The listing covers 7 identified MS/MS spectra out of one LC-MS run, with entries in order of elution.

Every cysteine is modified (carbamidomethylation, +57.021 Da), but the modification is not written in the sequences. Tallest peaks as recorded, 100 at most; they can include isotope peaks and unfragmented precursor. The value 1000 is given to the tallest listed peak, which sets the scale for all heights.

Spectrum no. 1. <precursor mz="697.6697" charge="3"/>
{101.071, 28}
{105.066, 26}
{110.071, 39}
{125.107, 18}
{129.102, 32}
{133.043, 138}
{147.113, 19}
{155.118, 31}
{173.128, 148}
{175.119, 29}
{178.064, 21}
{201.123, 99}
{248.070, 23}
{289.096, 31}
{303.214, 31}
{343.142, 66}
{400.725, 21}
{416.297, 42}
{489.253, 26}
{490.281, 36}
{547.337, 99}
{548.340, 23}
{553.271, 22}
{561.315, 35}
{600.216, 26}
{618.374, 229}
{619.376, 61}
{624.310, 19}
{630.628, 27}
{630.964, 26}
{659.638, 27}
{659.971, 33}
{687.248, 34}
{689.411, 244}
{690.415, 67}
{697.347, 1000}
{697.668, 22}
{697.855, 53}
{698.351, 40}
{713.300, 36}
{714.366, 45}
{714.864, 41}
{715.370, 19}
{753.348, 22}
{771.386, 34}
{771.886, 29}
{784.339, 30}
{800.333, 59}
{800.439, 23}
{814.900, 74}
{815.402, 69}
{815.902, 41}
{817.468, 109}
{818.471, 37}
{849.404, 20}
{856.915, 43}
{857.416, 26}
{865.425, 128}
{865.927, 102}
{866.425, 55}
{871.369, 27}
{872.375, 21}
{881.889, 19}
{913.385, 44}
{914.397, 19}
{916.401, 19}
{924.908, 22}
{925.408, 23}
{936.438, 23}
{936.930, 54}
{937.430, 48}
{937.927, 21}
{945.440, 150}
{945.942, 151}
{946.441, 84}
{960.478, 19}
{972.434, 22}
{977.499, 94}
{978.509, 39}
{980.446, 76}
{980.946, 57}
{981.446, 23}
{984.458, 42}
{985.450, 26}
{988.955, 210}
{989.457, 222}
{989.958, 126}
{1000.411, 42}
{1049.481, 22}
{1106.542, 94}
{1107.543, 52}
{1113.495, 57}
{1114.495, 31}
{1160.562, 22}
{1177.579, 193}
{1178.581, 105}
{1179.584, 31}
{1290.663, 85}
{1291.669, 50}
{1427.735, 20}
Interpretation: LSCTSNHLAECQAAMLRK as its M+1 isotope [99%]
Explained intensity: 72%
Backbone bonds with an ion: 17 of 17
Measured neutral mass: 2089.987 Da (M+1 peak)
Residues the ladder does not order: none
Peak annotations: y6 689.411; y5 618.374; y17^2 M+1 989.457; y17^2 988.955; y10 1177.579; y16^2 M+1 945.942; y16^2 945.440; a2 173.128; C(cam) immonium 133.043; y15^2 865.425; y17^2 M+2 989.958; y7 817.468; y10 M+1 1178.581; y15^2 M+1 865.927; y4 547.337; b2 201.123; y9 1106.542; y8 977.499; y11 1290.663; y16^2 M+2 946.441; y17-17^2 980.446; y14^2 814.900; y14^2 M+1 815.402; y6 M+1 690.415; b3-18 343.142; y5 M+1 619.376; b7 800.333; y17-17^2 M+1 980.946; b10 1113.495; y15^2 M+2 866.425; y16-17^2 936.930; y9 M+1 1107.543; y11 M+1 1291.669; y16-17^2 M+1 937.430; y12^2 714.366; y15-17^2 856.915; y3 416.297; b9 984.458; y14^2 M+2 815.902; y12^2 M+1 714.864; y8 M+1 978.509; H immonium 110.071; y7 M+1 818.471; y13^2 771.386; y17^3 M+1 659.971; y1-18 129.102; y2 303.214; y10 M+2 1179.584; internal CQ 289.096; b10 M+1 1114.495; y13^2 M+1 771.886; Q immonium 101.071; y16^3 630.628; y17^3 659.638; y15-17^2 M+1 857.416; y8^2 489.253; y16^3 M+1 630.964; y4 M+1 548.340; y16-18^2 936.438; y17-17^2 M+2 981.446; y7-17 800.439; internal SC 248.070; y10-17 1160.562; y7-17^2 400.725; y16-17^2 M+2 937.927; y8-17 960.478; y1 147.113; y12^2 M+2 715.370

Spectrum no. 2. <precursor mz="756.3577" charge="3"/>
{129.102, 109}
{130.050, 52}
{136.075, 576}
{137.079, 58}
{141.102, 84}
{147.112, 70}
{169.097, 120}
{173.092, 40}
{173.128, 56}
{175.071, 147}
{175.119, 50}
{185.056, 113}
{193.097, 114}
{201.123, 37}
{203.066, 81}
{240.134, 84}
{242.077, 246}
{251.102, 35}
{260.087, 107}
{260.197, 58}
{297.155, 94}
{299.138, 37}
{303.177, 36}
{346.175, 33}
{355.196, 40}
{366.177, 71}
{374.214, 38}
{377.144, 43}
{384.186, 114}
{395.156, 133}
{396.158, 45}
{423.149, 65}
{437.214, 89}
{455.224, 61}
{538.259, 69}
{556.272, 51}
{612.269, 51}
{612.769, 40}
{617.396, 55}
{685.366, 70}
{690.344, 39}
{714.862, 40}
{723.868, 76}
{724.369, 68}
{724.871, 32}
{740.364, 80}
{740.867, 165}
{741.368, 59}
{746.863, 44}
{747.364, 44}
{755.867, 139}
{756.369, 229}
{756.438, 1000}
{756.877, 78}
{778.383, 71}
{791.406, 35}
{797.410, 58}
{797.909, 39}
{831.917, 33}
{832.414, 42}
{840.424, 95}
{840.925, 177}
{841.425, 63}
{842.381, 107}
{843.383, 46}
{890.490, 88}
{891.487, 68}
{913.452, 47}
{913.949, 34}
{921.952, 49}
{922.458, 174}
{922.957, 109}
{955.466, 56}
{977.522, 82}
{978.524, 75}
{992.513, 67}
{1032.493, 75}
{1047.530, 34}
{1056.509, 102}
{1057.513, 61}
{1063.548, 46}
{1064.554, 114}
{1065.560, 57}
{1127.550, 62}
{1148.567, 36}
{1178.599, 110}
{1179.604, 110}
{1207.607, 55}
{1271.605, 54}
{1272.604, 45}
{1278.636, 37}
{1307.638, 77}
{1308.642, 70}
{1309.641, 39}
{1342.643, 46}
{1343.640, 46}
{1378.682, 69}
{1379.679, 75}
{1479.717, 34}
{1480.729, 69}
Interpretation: DSGYYSLTAENSSGTDTQKIK as its M+2 isotope [99%]
Explained intensity: 47%
Backbone bonds with an ion: 14 of 20
Measured neutral mass: 2266.051 Da (M+2 peak)
Residues the ladder does not order: D1-S2, S6-L7, G14-D16, T17-K19
Peak annotations: Y immonium 136.075; b3-18 242.077; y16^2 M+1 840.925; y17^2 M+1 922.458; y14^2 M+1 740.867; a2 175.071; a4 395.156; y10 1064.554; b2-18 185.056; y11 M+1 1179.604; y11 1178.599; y1-18 129.102; y17^2 M+2 922.957; b3 260.087; y16^2 840.424; y8 890.490; y9 977.522; b2 203.066; y14^2 740.364; y12 1307.638; y9 M+1 978.524; y13 M+1 1379.679; y1 147.112; y12 M+1 1308.642; y13 1378.682; y14 M+1 1480.729; y8 M+1 891.487; b4 423.149; y16^2 M+2 841.425; y14^2 M+2 741.368; Y immonium M+1 137.079; y2 260.197; y10 M+1 1065.560; y5 617.396; y17^2 921.952; a4 M+1 396.158; y16-17^2 M+1 832.414; y12 M+2 1309.641; y14 1479.717; y10-17 1047.530; y16-17^2 831.917

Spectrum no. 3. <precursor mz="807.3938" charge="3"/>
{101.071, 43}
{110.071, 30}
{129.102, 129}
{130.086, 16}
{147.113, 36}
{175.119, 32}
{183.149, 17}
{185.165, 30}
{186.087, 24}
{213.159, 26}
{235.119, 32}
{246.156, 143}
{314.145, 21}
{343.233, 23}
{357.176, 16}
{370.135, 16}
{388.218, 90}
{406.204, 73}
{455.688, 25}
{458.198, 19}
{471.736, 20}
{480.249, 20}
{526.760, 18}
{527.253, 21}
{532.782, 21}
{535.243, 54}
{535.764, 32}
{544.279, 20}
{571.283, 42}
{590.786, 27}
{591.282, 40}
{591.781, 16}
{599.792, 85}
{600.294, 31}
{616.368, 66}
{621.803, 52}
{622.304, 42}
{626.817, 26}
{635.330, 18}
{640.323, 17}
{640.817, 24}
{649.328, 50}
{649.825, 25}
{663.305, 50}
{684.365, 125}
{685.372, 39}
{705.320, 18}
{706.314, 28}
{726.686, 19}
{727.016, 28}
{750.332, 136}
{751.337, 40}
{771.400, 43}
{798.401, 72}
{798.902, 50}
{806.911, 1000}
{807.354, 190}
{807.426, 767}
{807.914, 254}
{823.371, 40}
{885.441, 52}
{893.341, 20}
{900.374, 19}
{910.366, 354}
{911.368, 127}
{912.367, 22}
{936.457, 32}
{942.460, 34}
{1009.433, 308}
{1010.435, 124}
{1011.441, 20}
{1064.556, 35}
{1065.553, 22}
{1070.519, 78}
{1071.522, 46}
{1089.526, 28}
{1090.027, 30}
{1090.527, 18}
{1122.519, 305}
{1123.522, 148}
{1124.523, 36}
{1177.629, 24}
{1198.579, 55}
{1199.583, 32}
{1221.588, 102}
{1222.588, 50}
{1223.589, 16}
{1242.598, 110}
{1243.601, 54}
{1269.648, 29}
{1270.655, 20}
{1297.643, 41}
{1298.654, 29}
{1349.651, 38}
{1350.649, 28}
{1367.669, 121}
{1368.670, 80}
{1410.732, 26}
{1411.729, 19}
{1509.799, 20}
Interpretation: GERDILSNGQQVLVCSQEGSSR as its M+1 isotope [99%]
Explained intensity: 47%
Backbone bonds with an ion: 16 of 21
Measured neutral mass: 2419.160 Da (M+1 peak)
Residues the ladder does not order: G1-D4, G19-S21
Peak annotations: y8 910.366; y9 1009.433; y10 1122.519; y10 M+1 1123.522; y7 750.332; y8 M+1 911.368; b6 684.365; y9 M+1 1010.435; y11 1221.588; b11^2 599.792; b10 1070.519; y4 406.204; b11 1198.579; y5 535.243; b8 885.441; b12^2 649.328; y6 663.305; y11 M+1 1222.588; b10 M+1 1071.522; b7 771.400; Q immonium 101.071; b5 571.283; b12 1297.643; y7 M+1 751.337; b11-17^2 591.282; b6 M+1 685.372; y12 1349.651; y10 M+2 1124.523; b9 942.460; b11 M+1 1199.583; b10^2 535.764; y1 175.119; b11^2 M+1 600.294; internal VL-28 185.165; b12 M+1 1298.654; a12 1269.648; y12 M+1 1350.649; b11-18^2 590.786; b13 1410.732; internal VL 213.159; y8^2 455.688; b12^2 M+1 649.825; b12-17^2 640.817; internal GQ 186.087; y8 M+2 912.367; internal GQQ 314.145; b10-17^2 527.253; b14 1509.799; y9 M+2 1011.441; y8-17 893.341; a12 M+1 1270.655; b9^2 471.736; b13 M+1 1411.729; b4 458.198; b10-18^2 526.760; b12-18^2 640.323; b11-17^2 M+1 591.781; y11 M+2 1223.589

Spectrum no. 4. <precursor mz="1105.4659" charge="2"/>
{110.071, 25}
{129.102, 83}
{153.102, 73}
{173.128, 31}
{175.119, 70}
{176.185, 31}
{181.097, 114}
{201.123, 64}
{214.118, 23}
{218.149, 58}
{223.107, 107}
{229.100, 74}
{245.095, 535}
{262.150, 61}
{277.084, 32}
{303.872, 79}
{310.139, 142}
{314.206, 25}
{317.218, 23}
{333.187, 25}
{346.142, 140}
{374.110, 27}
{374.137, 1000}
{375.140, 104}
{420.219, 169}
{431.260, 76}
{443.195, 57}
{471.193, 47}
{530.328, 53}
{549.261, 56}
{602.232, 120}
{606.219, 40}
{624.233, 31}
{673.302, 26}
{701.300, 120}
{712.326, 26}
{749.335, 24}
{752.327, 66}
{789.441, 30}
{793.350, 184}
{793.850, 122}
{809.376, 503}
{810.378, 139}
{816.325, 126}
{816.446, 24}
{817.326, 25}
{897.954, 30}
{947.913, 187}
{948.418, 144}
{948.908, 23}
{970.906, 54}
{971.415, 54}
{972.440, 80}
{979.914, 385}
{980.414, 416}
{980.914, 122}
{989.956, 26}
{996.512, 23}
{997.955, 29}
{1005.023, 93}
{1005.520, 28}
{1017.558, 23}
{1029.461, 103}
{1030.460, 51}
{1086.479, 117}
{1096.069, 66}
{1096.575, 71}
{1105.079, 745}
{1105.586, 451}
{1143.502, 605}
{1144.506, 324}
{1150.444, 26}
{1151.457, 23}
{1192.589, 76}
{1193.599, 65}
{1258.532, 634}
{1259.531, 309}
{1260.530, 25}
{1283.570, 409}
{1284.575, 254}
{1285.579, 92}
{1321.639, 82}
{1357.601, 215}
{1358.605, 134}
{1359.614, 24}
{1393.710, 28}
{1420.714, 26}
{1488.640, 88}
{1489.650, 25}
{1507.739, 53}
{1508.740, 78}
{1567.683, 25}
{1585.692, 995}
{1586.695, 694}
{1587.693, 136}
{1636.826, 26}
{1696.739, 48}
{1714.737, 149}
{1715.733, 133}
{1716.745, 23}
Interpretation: SYPM[Oxidation]EPMVN[Deamidated]GGGYPYESASR as its M+1 isotope [90%]
Explained intensity: 71%
Backbone bonds with an ion: 17 of 19
Measured neutral mass: 2208.917 Da (M+1 peak)
Residues the ladder does not order: S1-Y2, P3-M4
Peak annotations: internal PM[Oxidation]E 374.137; y15 1585.692; y15 M+1 1586.695; y12 1258.532; y11 1143.502; internal PM[Oxidation] 245.095; y7 809.376; y18^2 M+1 980.414; y18^2 979.914; y11 M+1 1144.506; y12 M+1 1259.531; y13 1357.601; y18-64^2 947.913; y15^2 793.350; y4 420.219; y16 1714.737; y18-64^2 M+1 948.418; internal MVN[Deamidated] 346.142; y7 M+1 810.378; y15 M+2 1587.693; y13 M+1 1358.605; y16 M+1 1715.733; y15^2 M+1 793.850; y18^2 M+2 980.914; internal PM[Oxidation]EPMV 701.300; internal PM[Oxidation]EPM 602.232; y10 1086.479; a2 223.107; internal PM[Oxidation]E M+1 375.140; y9 1029.461; y14 1488.640; y8 972.440; internal PM 229.100; y1 175.119; y2 262.150; internal PMVN[Deamidated] 443.195; y5 549.261; y18-18^2 970.906; y18-18^2 M+1 971.415; y9 M+1 1030.460; internal PM[Oxidation]EP 471.193; b5-18 606.219; internal M[Oxidation]E 277.084; b5 624.233; y6 712.326; y3 333.187; y15-18 1567.683; y12 M+2 1260.530; y14 M+1 1489.650; y13 M+2 1359.614; y16 M+2 1716.745

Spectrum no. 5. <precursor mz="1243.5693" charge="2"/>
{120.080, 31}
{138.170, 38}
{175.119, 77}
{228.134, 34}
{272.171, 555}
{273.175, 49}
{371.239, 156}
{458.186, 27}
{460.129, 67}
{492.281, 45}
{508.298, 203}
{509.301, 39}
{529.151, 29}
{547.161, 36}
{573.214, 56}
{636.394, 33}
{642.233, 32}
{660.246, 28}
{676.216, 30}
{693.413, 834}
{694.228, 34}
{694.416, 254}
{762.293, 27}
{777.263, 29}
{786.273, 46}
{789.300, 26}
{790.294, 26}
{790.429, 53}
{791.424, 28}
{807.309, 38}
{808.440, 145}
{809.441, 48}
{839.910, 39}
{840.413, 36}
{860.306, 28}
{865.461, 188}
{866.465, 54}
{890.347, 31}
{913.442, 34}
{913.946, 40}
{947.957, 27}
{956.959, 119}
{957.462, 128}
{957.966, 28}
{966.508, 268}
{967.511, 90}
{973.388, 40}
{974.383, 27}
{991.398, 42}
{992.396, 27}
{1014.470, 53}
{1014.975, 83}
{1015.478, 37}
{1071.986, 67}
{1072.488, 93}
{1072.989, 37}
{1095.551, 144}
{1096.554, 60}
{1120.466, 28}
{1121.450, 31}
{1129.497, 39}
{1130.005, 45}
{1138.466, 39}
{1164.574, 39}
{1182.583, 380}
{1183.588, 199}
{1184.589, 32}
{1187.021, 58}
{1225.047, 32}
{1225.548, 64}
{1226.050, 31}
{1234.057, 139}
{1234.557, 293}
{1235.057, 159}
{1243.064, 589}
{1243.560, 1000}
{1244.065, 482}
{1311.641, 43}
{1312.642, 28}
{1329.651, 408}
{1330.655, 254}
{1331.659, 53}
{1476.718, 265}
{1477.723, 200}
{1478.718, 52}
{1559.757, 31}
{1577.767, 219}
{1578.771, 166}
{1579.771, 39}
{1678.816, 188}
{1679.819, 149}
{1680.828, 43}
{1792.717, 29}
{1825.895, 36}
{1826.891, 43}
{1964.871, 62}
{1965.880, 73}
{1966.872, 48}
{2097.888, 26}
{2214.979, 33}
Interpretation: INDDDSFTTFFSETGN[Deamidated]GKHVPR as its M+1 isotope [90%]
Explained intensity: 91%
Backbone bonds with an ion: 20 of 21
Measured neutral mass: 2485.124 Da (M+1 peak)
Residues the ladder does not order: I1-N2
Peak annotations: precursor^2 M+1 1243.560; y6 693.413; precursor^2 1243.064; y2 272.171; precursor^2 M+2 1244.065; y12 1329.651; y11 1182.583; precursor-17^2 1234.557; y9 966.508; y13 1476.718; y6 M+1 694.416; y12 M+1 1330.655; y14 1577.767; y4 508.298; y13 M+1 1477.723; y11 M+1 1183.588; y15 1678.816; y8 865.461; y14 M+1 1578.771; precursor-17^2 M+1 1235.057; y3 371.239; y15 M+1 1679.819; y7 808.440; y10 1095.551; precursor-18^2 1234.057; y17^2 M+1 957.462; y17^2 956.959; y19^2 M+1 1072.488; y9 M+1 967.511; y18^2 M+1 1014.975; y1 175.119; y19^2 1071.986; internal NDDD 460.129; y10 M+1 1096.554; b5 573.214; y8 M+1 866.465; y12 M+2 1331.659; y18^2 1014.470; y13 M+2 1478.718; y2 M+1 273.175; y7 M+1 809.441; y20^2 M+1 1130.005; y16 M+1 1826.891; y12-18 1311.641; y15 M+2 1680.828; b9-18 991.398; y16^2 M+1 913.946; y11-18 1164.574; y14 M+2 1579.771; y20^2 1129.497; b10-18 1138.466; y4 M+1 509.301; y15^2 839.910; b7 807.309; y19^2 M+2 1072.989; y18^2 M+2 1015.478; y15^2 M+1 840.413; y16 1825.895; y16^2 913.442; b2 228.134; y5 636.394; y11 M+2 1184.589; b6-18 642.233; y14-18 1559.757; b8-18 890.347; F immonium 120.080; b16 1792.717; b6 660.246; y12-18 M+1 1312.642; y17^2 M+2 957.966; b4 458.186; y17-18^2 947.957; b9-18 M+1 992.396; b7-18 789.300; b7-17 790.294

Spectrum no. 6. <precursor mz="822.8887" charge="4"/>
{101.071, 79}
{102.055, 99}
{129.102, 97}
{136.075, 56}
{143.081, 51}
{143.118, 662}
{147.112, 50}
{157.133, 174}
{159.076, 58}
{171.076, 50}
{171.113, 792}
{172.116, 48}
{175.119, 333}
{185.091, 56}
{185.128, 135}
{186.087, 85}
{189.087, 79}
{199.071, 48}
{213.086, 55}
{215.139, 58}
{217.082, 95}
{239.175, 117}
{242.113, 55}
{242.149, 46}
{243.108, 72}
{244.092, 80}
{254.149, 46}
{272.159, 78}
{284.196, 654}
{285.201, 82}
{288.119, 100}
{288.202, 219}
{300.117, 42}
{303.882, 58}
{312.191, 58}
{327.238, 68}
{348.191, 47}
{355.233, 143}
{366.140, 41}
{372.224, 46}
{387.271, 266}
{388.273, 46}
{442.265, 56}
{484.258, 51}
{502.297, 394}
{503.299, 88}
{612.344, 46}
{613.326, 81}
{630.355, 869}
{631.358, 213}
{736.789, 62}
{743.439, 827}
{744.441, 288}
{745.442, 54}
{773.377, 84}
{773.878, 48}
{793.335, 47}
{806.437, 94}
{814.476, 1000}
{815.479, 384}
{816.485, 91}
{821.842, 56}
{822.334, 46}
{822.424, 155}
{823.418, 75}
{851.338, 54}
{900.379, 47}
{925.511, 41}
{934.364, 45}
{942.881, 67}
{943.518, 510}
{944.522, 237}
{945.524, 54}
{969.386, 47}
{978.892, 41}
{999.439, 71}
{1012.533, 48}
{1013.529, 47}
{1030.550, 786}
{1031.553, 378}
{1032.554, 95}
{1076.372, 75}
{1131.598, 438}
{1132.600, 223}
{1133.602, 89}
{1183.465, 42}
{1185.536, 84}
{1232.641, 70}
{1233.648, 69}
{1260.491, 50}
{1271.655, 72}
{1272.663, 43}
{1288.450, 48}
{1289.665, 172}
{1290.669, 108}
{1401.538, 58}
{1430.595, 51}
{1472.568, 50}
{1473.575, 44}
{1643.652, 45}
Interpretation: AVLASMDNENM[Oxidation]HTPDIGGQGTTSEAIQDVIR as its M+2 isotope [95%]
Explained intensity: 85%
Backbone bonds with an ion: 17 of 30
Measured neutral mass: 3287.526 Da (M+2 peak)
Residues the ladder does not order: A1-V2, M6-T13, P14-Q19
Peak annotations: y7 814.476; y5 630.355; y6 743.439; b2 171.113; y9 1030.550; a2 143.118; b3 284.196; y8 943.518; y10 1131.598; y4 502.297; y7 M+1 815.479; y9 M+1 1031.553; y1 175.119; y6 M+1 744.441; y3 387.271; y8 M+1 944.522; y10 M+1 1132.600; y2 288.202; y5 M+1 631.358; internal LA-28 157.133; y12 1289.665; b4 355.233; internal LA 185.128; y12 M+1 1290.669; internal SEA 288.119; E immonium 102.055; y9 M+2 1032.554; internal SE 217.082; y7 M+2 816.485; y10 M+2 1133.602; y4 M+1 503.299; internal GQ 186.087; b3 M+1 285.201; y5-17 613.326; internal NE 244.092; Q immonium 101.071; internal TS 189.087; internal LAS 272.159; internal GGQ 243.108; y12-18 1271.655; b19^2 999.439; y11 1232.641; y11 M+1 1233.648; a4 327.238; internal AS 159.076; b5 442.265; internal PD-28 185.091; internal PD 213.086; y6 M+2 745.442; y8 M+2 945.524; b13 1430.595; internal TS-18 171.076; y9-18 1012.533; b2 M+1 172.116; internal SE-18 199.071; y9-18 M+1 1013.529; internal LAS-18 254.149; y6^2 372.224; y3 M+1 388.273; internal IQ 242.149; y5-18 612.344; y12-18 M+1 1272.663; y8-18 925.511

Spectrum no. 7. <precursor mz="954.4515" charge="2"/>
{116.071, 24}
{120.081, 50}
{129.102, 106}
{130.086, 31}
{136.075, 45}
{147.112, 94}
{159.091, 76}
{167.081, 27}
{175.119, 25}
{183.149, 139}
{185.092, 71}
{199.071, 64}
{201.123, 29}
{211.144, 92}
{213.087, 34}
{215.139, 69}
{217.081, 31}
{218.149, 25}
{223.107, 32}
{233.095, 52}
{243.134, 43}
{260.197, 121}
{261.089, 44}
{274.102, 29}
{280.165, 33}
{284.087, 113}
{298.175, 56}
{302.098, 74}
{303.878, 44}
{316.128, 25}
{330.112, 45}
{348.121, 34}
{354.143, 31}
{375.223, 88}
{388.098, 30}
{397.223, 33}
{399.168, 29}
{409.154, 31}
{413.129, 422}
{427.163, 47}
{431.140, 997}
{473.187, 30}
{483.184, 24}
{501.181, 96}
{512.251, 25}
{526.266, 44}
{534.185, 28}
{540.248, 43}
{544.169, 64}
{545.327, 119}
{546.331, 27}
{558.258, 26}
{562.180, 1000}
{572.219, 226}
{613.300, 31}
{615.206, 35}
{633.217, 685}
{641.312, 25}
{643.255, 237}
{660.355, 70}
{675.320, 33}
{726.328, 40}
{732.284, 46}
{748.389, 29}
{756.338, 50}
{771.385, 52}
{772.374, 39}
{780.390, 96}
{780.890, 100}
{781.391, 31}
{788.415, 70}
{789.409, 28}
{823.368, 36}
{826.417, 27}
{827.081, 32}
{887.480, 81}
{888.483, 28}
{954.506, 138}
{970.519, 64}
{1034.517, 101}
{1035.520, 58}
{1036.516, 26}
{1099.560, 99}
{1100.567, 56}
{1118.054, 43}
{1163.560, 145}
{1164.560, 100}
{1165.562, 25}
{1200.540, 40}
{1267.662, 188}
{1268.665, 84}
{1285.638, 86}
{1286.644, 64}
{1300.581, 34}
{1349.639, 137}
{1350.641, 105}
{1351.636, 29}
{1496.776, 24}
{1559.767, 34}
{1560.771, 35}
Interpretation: EMSPLWEM[Oxidation]VQDGIDLK as its M+1 isotope [99%]
Explained intensity: 33%
Backbone bonds with an ion: 12 of 15
Measured neutral mass: 1906.888 Da (M+1 peak)
Residues the ladder does not order: E1-M2, P4-L5, G12-I13
Peak annotations: y10 1163.560; y11 1349.639; y2 260.197; y5 545.327; y1-18 129.102; y11 M+1 1350.641; y9 1034.517; y13^2 M+1 780.890; y10 M+1 1164.560; y10-64 1099.560; y13^2 780.390; y1 147.112; y3 375.223; y11-64 1285.638; y8 887.480; W immonium 159.091; y6 660.355; y7 788.415; y9-64 970.519; y11-64 M+1 1286.644; y9 M+1 1035.520; y10-64 M+1 1100.567; internal SPL 298.175; a2 233.095; y7-17 771.385; b4-18 427.163; b3-18 330.112; internal PLWE 526.266; b2 261.089; b5-18 540.248; b6-18 726.328; y13 M+1 1560.771; b3 348.121; y13 1559.767; internal PLW 397.223; y11^2 675.320; internal SPL-18 280.165; y1-17 130.086; y13^2 M+2 781.391; y13-64^2 748.389; y11 M+2 1351.636; y8 M+1 888.483; y5 M+1 546.331; y9 M+2 1036.516; b5 558.258; y10 M+2 1165.562

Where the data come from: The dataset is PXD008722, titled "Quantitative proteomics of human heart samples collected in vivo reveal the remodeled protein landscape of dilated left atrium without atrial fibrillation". The sample derives from Homo sapiens. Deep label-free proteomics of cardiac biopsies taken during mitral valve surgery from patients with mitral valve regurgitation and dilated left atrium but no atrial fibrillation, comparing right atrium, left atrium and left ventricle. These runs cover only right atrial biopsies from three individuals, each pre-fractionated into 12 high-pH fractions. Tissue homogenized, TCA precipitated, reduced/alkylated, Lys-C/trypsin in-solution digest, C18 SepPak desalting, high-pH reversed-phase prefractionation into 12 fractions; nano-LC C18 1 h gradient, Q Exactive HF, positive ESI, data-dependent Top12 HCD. Sample conditions: material: right atrium biopsy; clinical group: mitral valve regurgitation; fraction: 11. Cleavage enzyme: trypsin. For these spectra the fragmentation method was HCD.